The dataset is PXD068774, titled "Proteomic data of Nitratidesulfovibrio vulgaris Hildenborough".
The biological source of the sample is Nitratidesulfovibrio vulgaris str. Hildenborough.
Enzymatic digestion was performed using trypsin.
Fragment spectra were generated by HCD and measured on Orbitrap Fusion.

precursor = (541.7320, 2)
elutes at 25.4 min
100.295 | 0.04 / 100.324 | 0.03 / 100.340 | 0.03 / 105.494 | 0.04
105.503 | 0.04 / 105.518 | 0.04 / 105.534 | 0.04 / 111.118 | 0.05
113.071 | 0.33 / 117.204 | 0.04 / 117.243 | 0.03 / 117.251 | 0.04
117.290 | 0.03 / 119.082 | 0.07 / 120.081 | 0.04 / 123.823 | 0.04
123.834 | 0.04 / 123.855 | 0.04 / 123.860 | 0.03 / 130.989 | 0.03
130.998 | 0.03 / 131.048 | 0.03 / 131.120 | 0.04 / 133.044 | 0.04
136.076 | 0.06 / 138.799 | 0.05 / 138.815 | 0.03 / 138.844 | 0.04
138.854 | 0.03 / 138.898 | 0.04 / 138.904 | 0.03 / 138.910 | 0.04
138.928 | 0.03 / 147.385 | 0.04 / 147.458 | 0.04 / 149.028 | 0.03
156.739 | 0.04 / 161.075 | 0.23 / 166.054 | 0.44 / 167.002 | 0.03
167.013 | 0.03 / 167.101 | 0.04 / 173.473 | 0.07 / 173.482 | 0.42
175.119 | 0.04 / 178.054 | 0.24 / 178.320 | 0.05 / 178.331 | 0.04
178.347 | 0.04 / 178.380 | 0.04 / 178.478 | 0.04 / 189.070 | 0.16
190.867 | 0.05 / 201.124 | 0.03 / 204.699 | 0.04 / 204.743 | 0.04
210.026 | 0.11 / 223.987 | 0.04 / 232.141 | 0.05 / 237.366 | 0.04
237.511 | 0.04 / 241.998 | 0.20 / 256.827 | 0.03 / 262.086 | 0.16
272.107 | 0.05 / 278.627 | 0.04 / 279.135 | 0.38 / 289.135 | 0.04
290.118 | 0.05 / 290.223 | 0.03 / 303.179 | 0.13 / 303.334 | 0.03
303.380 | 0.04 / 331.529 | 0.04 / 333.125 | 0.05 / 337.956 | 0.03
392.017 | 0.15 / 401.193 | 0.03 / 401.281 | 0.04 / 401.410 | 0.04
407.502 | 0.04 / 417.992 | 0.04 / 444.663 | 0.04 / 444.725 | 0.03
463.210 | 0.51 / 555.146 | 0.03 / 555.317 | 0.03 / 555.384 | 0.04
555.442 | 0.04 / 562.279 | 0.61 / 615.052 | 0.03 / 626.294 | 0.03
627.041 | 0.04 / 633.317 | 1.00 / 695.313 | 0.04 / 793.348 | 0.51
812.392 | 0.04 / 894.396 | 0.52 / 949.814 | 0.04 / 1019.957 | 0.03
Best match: GMTC(+57.02)AVC(+57.02)AGR
P(correct): 99%
Mass error: +2.5 ppm | Share of listed intensity explained: 44% | Bond coverage: 8 of 9 | From protein: Copper-translocating P-type ATPase (DVU_2324, Q729M6) | Protein's organism: Nitratidesulfovibrio vulgaris
Ion assignments:
ion	m/z
immonium C(cam)	133.044
a2+	161.075
y1+	175.119
b2+	189.070
y2+	232.141
TC(+57.02) internal	262.086
b3-H2O+	272.107
b3+	290.118
y3+	303.179
TC(+57.02)A internal	333.125
y4+	463.210
y5+	562.279
y6+	633.317
y7+	793.348
y8+	894.396